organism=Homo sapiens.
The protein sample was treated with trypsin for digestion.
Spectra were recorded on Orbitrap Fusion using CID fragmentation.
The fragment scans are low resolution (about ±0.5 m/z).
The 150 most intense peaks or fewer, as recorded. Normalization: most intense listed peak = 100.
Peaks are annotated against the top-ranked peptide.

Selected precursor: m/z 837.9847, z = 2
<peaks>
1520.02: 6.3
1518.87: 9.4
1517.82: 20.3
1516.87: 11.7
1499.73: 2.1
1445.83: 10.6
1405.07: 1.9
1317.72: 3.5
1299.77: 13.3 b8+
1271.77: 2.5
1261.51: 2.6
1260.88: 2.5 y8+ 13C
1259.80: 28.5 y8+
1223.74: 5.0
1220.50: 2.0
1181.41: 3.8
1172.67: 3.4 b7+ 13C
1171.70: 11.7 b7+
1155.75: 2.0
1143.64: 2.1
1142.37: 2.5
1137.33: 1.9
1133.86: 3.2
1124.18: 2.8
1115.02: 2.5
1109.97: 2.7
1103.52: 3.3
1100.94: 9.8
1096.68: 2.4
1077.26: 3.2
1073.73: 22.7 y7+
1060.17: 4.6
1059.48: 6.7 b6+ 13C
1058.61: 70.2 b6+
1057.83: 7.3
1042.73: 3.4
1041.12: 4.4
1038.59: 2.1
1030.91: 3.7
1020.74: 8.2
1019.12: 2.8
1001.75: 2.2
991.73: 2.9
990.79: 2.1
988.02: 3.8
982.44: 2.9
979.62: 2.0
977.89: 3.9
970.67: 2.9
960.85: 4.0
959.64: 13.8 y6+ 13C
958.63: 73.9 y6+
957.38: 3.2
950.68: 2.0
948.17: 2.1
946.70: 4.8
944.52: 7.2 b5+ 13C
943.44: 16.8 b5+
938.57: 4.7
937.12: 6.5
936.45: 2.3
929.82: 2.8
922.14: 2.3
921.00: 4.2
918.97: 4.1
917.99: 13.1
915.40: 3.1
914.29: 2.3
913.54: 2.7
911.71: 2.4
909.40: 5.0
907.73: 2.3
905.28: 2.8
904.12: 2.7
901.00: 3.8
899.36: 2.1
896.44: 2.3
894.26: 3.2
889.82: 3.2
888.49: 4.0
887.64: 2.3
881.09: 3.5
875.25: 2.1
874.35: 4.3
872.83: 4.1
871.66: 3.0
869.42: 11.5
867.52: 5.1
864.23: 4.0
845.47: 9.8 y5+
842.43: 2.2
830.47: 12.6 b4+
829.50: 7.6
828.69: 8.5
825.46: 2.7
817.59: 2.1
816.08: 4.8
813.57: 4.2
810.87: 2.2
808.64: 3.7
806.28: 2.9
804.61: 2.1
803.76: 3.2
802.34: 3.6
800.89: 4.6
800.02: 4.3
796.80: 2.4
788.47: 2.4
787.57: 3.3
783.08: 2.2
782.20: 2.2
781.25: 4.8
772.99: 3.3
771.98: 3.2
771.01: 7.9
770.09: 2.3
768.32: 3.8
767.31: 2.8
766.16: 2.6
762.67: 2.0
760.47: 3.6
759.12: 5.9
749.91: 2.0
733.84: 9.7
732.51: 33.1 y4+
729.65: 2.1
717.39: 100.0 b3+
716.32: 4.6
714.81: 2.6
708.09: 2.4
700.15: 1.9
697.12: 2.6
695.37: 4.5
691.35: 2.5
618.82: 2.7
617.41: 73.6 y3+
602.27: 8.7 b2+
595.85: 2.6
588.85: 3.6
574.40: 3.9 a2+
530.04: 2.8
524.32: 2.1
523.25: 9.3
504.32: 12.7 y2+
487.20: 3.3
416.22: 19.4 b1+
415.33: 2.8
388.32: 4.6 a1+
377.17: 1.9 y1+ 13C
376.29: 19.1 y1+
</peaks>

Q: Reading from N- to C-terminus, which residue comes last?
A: K (lysine).

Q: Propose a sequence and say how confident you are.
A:
1) [TMT6plex]-WWDIIDIQK[TMT6plex] - near certain, 99%

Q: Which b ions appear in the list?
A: b1, b2, b3, b4, b5, b6, b7 and b8.